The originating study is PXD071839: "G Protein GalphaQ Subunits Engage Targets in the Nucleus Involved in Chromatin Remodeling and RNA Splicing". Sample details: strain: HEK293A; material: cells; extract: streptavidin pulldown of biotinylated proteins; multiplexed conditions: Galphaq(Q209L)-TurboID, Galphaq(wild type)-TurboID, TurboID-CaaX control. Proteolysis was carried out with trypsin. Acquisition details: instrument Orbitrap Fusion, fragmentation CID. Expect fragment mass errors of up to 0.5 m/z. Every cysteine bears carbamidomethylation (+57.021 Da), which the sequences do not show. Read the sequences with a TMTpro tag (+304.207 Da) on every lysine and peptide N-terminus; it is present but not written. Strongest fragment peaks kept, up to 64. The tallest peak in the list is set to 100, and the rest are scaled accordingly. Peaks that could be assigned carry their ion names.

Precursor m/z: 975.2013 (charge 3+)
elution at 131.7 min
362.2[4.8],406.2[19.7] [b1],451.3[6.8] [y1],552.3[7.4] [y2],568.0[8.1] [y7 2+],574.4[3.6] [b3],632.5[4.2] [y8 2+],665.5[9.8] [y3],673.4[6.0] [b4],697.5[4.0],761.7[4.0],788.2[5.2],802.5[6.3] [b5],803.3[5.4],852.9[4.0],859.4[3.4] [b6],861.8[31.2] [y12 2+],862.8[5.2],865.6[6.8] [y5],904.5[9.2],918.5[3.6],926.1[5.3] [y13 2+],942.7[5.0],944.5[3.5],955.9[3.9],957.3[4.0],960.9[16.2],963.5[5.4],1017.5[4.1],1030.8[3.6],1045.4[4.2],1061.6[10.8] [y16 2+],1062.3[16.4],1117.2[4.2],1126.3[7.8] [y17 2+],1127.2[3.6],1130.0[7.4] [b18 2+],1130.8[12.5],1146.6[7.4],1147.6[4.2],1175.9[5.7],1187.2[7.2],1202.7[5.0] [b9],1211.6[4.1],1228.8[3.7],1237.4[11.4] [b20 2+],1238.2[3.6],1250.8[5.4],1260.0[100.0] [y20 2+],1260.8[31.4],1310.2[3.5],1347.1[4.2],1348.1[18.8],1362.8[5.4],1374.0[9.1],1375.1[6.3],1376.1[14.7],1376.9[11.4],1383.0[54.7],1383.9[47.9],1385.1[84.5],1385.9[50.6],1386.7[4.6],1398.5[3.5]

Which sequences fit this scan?
TPAVEGLTEAEEEELRAELTK [confident]